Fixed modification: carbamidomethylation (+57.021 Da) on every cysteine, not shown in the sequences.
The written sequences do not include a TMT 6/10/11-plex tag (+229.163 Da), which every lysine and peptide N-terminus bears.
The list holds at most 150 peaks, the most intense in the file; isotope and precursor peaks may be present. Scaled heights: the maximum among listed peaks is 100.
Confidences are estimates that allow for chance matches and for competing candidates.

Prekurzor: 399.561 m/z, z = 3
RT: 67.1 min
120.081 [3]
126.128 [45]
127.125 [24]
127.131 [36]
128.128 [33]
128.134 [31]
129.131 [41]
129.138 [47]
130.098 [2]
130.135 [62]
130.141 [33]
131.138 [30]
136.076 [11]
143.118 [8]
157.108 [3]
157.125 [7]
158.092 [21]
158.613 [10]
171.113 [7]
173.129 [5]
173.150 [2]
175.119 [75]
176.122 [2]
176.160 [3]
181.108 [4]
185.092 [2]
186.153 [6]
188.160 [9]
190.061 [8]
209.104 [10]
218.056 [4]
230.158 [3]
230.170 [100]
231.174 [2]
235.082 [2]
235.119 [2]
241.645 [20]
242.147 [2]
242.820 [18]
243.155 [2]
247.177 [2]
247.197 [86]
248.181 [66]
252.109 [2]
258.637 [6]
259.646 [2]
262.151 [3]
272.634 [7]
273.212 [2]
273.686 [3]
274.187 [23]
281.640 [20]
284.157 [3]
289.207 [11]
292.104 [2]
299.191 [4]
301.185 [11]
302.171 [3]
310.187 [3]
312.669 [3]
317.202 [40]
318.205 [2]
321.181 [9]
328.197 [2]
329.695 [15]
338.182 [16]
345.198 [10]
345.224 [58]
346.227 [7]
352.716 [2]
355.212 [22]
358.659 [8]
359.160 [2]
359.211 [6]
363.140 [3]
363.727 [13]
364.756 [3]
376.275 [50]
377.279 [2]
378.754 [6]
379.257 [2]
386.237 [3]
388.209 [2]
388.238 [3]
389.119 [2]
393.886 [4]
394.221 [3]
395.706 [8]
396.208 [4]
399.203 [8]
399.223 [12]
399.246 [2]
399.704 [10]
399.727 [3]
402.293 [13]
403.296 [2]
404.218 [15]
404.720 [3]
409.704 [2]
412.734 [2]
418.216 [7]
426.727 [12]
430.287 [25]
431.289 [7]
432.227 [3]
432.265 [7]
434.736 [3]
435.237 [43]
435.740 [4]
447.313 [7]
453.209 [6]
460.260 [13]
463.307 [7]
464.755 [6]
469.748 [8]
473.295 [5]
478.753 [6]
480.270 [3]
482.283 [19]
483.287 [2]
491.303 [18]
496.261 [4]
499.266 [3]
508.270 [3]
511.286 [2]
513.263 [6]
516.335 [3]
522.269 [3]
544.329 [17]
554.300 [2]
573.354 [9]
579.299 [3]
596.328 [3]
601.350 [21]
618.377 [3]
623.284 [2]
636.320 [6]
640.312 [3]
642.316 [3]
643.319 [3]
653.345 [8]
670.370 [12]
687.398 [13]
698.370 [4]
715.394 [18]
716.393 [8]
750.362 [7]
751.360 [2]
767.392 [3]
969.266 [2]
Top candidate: SLNGNHAVR (0.99)
Modified residues: only the fixed ones
Chemical formula: C47[13C]4H86N17[15N]O15
Theoretical neutral mass: 1195.6625 Da
Intensity explained: 55%
Cleavages seen: 8 of 8
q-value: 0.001
Source protein: ATP-dependent 6-phosphofructokinase, platelet type (PFKP, Q01813)
Position in protein: 346-354
Protein's organism: Homo sapiens
Observed mass: 1195.661 Da
What each peak is: y1 = 175.119, y2 = 274.187, y3 = 345.224, y4 = 482.283, y4++ = 241.645, y5 = 596.328, y6 = 653.345, y7 = 767.392, b1 = 317.202, b2 = 430.287, b3 = 544.329, b4 = 601.350, b5 = 715.394, b6++ = 426.727, y1-H2O = 157.108, y1-NH3 = 158.092, y3-NH3 = 328.197, y5-NH3 = 579.299, y6-NH3 = 636.320, y7-NH3 = 750.362, y8-NH3++ = 432.227, b5-NH3 = 698.370, b6-NH3++ = 418.216, a1 = 289.207, a2 = 402.293, a3 = 516.335, a4 = 573.354, a5 = 687.398, prec-NH3+++ = 393.886, cleaved tag = 230.170, reporter ion = 126.128, reporter ion = 127.125, reporter ion = 127.131, reporter ion = 128.128, reporter ion = 128.134, reporter ion = 129.131, reporter ion = 129.138, reporter ion = 130.135, reporter ion = 130.141, reporter ion = 131.138, y1 iso1 = 176.122, cleaved tag iso1 = 231.174, y4++ iso1 = 242.147, b1 iso1 = 318.205, y3 iso1 = 346.227, prec-NH3+++ iso1 = 394.221, a2 iso1 = 403.296, b2 iso1 = 431.289, y4 iso1 = 483.287, b5 iso1 = 716.393, y7-NH3 iso1 = 751.360

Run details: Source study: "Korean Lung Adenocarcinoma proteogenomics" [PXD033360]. Species sampled: Homo sapiens. Enzyme used for proteolysis: trypsin. How were the spectra acquired? On Q Exactive, using HCD.